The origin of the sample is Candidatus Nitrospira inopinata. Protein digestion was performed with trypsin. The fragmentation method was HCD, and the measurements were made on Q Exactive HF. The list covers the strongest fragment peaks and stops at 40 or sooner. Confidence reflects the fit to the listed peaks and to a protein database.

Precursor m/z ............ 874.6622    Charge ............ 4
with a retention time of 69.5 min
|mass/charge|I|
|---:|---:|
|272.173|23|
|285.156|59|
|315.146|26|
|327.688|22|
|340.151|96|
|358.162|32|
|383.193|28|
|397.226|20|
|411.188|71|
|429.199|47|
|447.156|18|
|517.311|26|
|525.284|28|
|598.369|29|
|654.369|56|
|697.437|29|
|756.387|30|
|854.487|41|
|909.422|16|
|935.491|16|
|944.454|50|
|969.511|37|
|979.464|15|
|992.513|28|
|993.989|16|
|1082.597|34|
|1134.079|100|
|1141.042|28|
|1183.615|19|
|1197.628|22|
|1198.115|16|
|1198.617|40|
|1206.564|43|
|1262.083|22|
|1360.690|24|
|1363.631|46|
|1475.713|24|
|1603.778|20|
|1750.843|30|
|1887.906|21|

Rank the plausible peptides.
{"EIDAMPIWQMYMVHFQDYDLDTVHQITR": 0.99}

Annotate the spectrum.
517.311: y4 | 654.369: y5 | 327.688: y5^2 | 854.487: y7 | 969.511: y8 | 1082.597: y9 | 1197.628: y10 | 1360.690: y11 | 1475.713: y12 | 1603.778: y13 | 1750.843: y14 | 1887.906: y15 | 944.454: y15^2 | 993.989: y16^2 | 1141.042: y18^2 | 1206.564: y19^2 | 1363.631: y21^2 | 909.422: y21^3 | 979.464: y23^3 | 358.162: b3 | 429.199: b4 | 1262.083: y20-17^2 | 340.151: b3-18 | 411.188: b4-18 | 315.146: internal-WQ | 397.226: internal-PIW | 525.284: internal-PIWQ

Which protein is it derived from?
Nitrite oxidoreductase, alpha subunit (nxrA, A0A0S4KRS1), residues 476 to 503.

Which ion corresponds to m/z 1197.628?
m/z 1197.628 represents y10, namely the last 10 residues (DLDTVHQITR), charge 1+.